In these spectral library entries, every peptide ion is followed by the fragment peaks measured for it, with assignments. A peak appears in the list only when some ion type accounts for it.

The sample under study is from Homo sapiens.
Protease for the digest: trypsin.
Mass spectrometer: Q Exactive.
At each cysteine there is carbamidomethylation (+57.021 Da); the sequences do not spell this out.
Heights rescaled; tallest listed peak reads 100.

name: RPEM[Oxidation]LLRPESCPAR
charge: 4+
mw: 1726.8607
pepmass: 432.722
ms2:
  1225.639: 34  # b10
  1207.625: 38  # b10-H2O
  1198.638: 62  # y10
  1161.637: 22  # b10-CH4SO
  1138.601: 34  # b9
  1110.611: 9  # a9
  1085.552: 30  # y9
  1074.605: 19  # b9-CH4SO
  1067.541: 3  # y9-H2O
  816.370: 10  # y7
  643.324: 4  # b5
  530.237: 14  # b4
  486.737: 10  # y8^2
  456.758: 7  # b7^2
  383.203: 24  # b3
  365.196: 4  # b3-H2O
  343.209: 100  # y3
  326.182: 9  # y3-NH3
  254.162: 27  # b2
  246.156: 12  # y2
  229.130: 4  # y2-NH3
  175.119: 41  # y1
  172.108: 12  # y3^2
  169.097: 4  # internal PA
  158.093: 4  # y1-NH3
  157.108: 3  # y1-H2O
Chance of being right: 99%

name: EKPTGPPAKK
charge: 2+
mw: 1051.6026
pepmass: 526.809
ms2:
  795.470: 100  # y8
  698.418: 13  # y7
  597.370: 14  # y6
  540.351: 4  # y5
  513.268: 2  # b5
  462.286: 8  # y9^2
  394.243: 4  # internal PPAK
  240.134: 30  # b2-H2O
  226.155: 2  # internal KP
  199.107: 1  # internal PT
  171.114: 2  # internal PT-CO
  155.080: 1  # internal GP
  147.112: 5  # y1
Chance of being right: 99%

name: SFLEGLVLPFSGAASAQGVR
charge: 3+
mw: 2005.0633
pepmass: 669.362
ms2:
  1147.590: 98  # y12
  1050.539: 21  # y11
  903.465: 100  # y10
  816.435: 58  # y9
  759.412: 15  # y8
  746.410: 12  # b7
  728.404: 13  # b7-H2O
  688.375: 80  # y7
  647.338: 8  # b6
  617.342: 72  # y6
  574.302: 27  # y12^2
  565.300: 13  # y12-H2O^2
  530.310: 14  # y5
  459.269: 12  # y4
  348.188: 9  # b3
  245.130: 11  # internal PF
  235.109: 33  # b2
  217.134: 40  # internal PF-CO
  211.145: 10  # internal LP
  207.113: 56  # a2
  183.150: 14  # internal LP-CO
  175.118: 24  # y1
Chance of being right: 99%

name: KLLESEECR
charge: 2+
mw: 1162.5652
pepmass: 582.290
ms2:
  1035.470: 36  # y8
  922.388: 100  # y7
  809.315: 44  # y6
  680.267: 40  # y5
  573.296: 7  # precursor-H2O^2
  355.272: 5  # b3
  335.151: 13  # y2
  234.144: 5  # b4-NH3^2
  175.120: 14  # y1
  158.092: 4  # y1-NH3
Chance of being right: 99%